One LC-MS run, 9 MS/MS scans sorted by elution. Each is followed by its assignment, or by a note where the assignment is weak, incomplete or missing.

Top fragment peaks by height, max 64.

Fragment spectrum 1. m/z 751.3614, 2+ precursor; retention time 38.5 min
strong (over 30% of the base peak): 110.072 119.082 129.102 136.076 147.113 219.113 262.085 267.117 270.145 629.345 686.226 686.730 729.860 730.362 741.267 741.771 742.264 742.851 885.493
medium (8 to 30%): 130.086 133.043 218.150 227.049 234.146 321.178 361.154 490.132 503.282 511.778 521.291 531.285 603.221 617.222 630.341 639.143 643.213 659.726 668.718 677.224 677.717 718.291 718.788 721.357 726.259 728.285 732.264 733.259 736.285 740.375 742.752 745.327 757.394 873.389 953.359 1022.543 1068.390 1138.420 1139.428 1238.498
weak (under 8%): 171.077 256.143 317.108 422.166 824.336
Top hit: [+43.0058]-GTDYHKQPWQAK (80%)
Observed mass: 1500.708 Da
Fragment matches:
- imm H, 110.072
- y1-18, 129.102
- y1-17, 130.086
- imm Y, 136.076
- y1, 147.113
- y2, 218.150
- b3, 317.108
- y8(2+), 511.778
- b5, 617.222
- y5, 629.345
- y6-17, 740.375
- precursor-17(2+), 742.851
- b6, 745.327
- y6, 757.394
- b7, 873.389
- y7, 885.493
- y8, 1022.543

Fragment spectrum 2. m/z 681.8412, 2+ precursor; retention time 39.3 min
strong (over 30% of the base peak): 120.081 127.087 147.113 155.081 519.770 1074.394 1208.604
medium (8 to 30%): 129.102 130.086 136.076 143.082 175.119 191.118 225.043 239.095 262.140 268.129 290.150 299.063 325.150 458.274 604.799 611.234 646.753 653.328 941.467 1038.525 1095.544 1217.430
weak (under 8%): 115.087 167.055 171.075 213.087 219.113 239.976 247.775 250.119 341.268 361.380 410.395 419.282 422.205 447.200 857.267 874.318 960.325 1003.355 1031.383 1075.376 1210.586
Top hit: GPP[+15.9949]GPP[+15.9949]GANGAP[+15.9949]GLR (75%)
Observed mass: 1361.668 Da
Fragment matches:
- a2, 127.087
- internal P[+15.9949]G-28, 143.082
- b2, 155.081
- internal P[+15.9949]G, 171.075
- y1, 175.119
- b3-18, 250.119
- b3, 268.129
- b4, 325.150
- b5, 422.205
- y4, 458.274
- y11(2+), 519.770
- y13(2+), 604.799
- y14(2+), 653.328
- y10, 941.467
- y11, 1038.525
- y12, 1095.544
- y13, 1208.604

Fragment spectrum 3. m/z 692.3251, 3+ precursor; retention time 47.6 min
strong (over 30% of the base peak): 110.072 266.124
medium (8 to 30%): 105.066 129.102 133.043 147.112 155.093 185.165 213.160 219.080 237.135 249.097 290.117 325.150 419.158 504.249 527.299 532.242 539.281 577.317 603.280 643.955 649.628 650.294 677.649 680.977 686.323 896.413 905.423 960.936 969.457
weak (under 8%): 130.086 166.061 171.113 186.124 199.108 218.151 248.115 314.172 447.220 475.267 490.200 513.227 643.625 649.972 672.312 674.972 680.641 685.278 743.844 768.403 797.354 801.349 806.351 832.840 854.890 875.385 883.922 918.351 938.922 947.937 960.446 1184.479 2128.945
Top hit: HQTVLQNTEGKNPDAWAK, carrying a calcium ion in place of two protons (+37.947 Da) at an undetermined site (40%)
Observed mass: 2073.953 Da
Fragment matches:
- imm H, 110.072
- y1-18, 129.102
- y1-17, 130.086
- y1, 147.112
- internal VL-28, 185.165
- internal GK, 186.124
- internal VL, 213.160
- y2, 218.151
- b2-18, 248.115
- b2-17, 249.097
- b2, 266.124
- y4, 475.267
- precursor-18(3+), 686.323
- y15(2+), 854.890
- y16-18(2+), 896.413
- y16(2+), 905.423
- y17-18(2+), 960.446
- y17-17(2+), 960.936
- y17(2+), 969.457

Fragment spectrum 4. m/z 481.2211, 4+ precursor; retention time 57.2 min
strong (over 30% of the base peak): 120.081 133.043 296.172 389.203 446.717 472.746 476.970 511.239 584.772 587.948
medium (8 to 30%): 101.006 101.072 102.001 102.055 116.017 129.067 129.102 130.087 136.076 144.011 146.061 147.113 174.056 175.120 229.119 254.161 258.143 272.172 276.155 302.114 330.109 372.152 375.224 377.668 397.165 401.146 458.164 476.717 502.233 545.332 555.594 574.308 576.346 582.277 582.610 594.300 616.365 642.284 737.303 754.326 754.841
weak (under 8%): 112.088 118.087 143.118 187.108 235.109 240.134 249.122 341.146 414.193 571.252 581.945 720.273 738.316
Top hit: C[+57.0215]PRPQDFEN[+0.9840]GEYRPR (99%)
Chemical formula: C81H120N26O27S
Monoisotopic mass: 1920.8537 Da
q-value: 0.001
Observed mass: 1920.855 Da
Residues whose order the peaks leave open: F7-E8, G10-E11, Y12-R13
Fragment matches:
- imm Q, 101.072
- imm E, 102.055
- imm R-17, 112.088
- imm F, 120.081
- a1, 133.043
- imm Y, 136.076
- y1, 175.120
- y2-18, 254.161
- y2, 272.172
- y4(2+), 296.172
- internal PQD, 341.146
- b6(2+), 377.668
- y6(2+), 389.203
- b3-17, 397.165
- b3, 414.193
- y7(2+), 446.717
- precursor-18(4+), 476.717
- precursor-17(4+), 476.970
- y8-18(2+), 502.233
- b4, 511.239
- y13(3+), 555.594
- y4-17, 574.308
- y9(2+), 584.772
- y14(3+), 587.948
- internal PRPQD, 594.300
- y10(2+), 642.284
- b6-17, 737.303
- b6, 754.326
- y12(2+), 754.841

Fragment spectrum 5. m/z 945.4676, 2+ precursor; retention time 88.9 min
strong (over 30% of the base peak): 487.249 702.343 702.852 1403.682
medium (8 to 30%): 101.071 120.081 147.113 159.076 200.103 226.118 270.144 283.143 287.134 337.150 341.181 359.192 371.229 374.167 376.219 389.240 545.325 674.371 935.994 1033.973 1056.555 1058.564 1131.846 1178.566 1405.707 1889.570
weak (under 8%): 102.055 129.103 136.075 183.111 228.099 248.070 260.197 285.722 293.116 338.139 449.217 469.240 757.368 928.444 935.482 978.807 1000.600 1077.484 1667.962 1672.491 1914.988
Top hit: LSSAQPQGSC[+57.0215]SLEGVEIK (90%)
Chemical formula: C78H132N22O30S
Monoisotopic mass: 1888.9200 Da
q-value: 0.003
Observed mass: 1888.921 Da
Residues whose order the peaks leave open: L1-A4, P6-Q7, G8-L12, G14-V15
Fragment matches:
- imm Q, 101.071
- imm E, 102.055
- y1-18, 129.103
- y1, 147.113
- internal SA, 159.076
- b2-18, 183.111
- internal AQ, 200.103
- internal QP, 226.118
- internal SC[+57.0215], 248.070
- y2, 260.197
- b3-18, 270.144
- internal SAQ, 287.134
- b4-18, 341.181
- b4, 359.192
- y3-18, 371.229
- internal SSAQ, 374.167
- y3, 389.240
- b5-18, 469.240
- b5, 487.249
- y5, 545.325
- y6, 674.371
- y13(2+), 702.343
- y14-18(2+), 757.368
- y11, 1178.566
- y13, 1403.682

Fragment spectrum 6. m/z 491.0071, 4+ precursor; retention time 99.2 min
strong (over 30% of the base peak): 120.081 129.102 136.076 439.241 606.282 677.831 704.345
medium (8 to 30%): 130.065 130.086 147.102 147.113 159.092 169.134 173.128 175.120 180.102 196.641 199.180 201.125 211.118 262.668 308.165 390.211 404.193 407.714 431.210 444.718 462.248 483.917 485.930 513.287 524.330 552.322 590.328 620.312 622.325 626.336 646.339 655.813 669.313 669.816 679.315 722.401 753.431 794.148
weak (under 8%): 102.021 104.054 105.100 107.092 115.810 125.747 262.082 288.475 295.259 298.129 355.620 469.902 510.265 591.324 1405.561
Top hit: ARPNIPVYRDWEMVGR with an M+2 precursor (90%)
Chemical formula: C87H135N27O23S
Monoisotopic mass: 1957.9945 Da
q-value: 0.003
Observed mass: 1959.999 Da (M+2 peak)
Residues whose order the peaks leave open: A1-N4, Y8-E12, M13-G15
Fragment matches:
- imm M, 104.054
- imm Y, 136.076
- imm W, 159.092
- y1, 175.120
- b2-17, 211.118
- b4, 439.241
- y4, 462.248
- y11(3+), 469.902
- a5, 524.330
- b5, 552.322
- y9(2+), 606.282
- y10(2+), 655.813
- y11(2+), 704.345

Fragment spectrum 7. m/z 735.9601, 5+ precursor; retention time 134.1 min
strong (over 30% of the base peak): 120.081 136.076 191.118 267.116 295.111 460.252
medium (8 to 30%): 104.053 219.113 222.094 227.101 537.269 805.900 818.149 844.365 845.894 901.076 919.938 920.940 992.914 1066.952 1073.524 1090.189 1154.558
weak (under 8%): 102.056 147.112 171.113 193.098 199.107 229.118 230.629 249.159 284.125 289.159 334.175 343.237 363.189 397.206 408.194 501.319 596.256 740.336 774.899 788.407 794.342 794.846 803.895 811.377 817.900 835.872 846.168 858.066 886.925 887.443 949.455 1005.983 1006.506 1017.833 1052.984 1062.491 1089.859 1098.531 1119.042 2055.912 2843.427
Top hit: MYLGYEYITAIRNLREGTC[+57.0215]PEAPTDEC[+57.0215]KPVK with an M+1 precursor (60%)
Observed mass: 3674.764 Da (M+1 peak)
Fragment matches:
- imm E, 102.056
- imm M, 104.053
- imm Y, 136.076
- y1, 147.112
- a2, 267.116
- b2, 295.111
- internal YLG, 334.175
- y3, 343.237
- b3, 408.194
- y9(2+), 537.269
- y15-18(2+), 835.872
- y9, 1073.524
- y28(3+), 1089.859
- y28(3+)+i, 1090.189

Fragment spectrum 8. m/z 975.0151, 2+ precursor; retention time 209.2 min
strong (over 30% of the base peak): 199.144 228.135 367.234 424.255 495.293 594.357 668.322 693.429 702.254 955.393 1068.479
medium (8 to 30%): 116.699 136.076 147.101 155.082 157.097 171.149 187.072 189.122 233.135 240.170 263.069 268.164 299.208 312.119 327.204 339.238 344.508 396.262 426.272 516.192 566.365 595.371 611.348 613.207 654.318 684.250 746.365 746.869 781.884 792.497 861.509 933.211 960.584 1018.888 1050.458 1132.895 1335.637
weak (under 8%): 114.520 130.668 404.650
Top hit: EGEEADAPGVIPGIVGAVVVA (90%)
Chemical formula: C86H141N21O30
Monoisotopic mass: 1948.0153 Da
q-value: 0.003
Observed mass: 1948.016 Da
Residues whose order the peaks leave open: E1-G2, E3-A5, D6-A7, P8-V10, P12-I14, V15-V19, V20-A21
Fragment matches:
- b2, 187.072
- y2, 189.122
- internal VGA, 228.135
- internal IPG, 268.164
- internal PGVI, 367.234
- internal PGIVG, 424.255
- internal PGIVGA, 495.293
- b5, 516.192
- b6-18, 613.207
- b7-18, 684.250
- b7, 702.254
- b10, 955.393
- b11, 1068.479
- b14, 1335.637

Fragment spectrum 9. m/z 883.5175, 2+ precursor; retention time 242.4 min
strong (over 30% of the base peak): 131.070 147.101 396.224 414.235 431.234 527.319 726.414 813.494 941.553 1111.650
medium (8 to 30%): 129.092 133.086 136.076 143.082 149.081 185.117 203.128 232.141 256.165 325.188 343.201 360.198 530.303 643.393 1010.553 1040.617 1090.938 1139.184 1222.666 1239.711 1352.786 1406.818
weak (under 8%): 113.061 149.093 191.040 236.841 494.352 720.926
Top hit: [+43.0058]-VLSALQAVQGLLVAQGR (90%)
Chemical formula: C77H136N24O23
Monoisotopic mass: 1765.0210 Da
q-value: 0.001
From protein: Angiotensinogen (AGT, G7MFR4)
Protein positions: 180-196
Organism: Macaca mulatta
Observed mass: 1765.020 Da
Residues whose order the peaks leave open: G16-R17
Fragment matches:
- b1, 143.082
- y2, 232.141
- b2, 256.165
- b3-18, 325.188
- b3, 343.201
- y3, 360.198
- b4-18, 396.224
- b4, 414.235
- y4, 431.234
- b5, 527.319
- y5, 530.303
- y6, 643.393
- b7, 726.414
- y8, 813.494
- y9, 941.553
- b10, 1010.553
- y10, 1040.617
- y11, 1111.650
- y12-17, 1222.666
- y12, 1239.711
- y13, 1352.786
- b14, 1406.818

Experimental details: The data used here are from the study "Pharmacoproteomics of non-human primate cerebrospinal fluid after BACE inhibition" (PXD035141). The sample analysed here came from Macaca mulatta. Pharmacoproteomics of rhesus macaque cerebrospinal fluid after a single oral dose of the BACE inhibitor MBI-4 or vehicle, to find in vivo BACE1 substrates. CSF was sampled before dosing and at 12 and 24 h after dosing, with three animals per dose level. The sample: material: cerebrospinal fluid. Digestion: trypsin. Acquisition details: instrument Q Exactive, fragmentation HCD.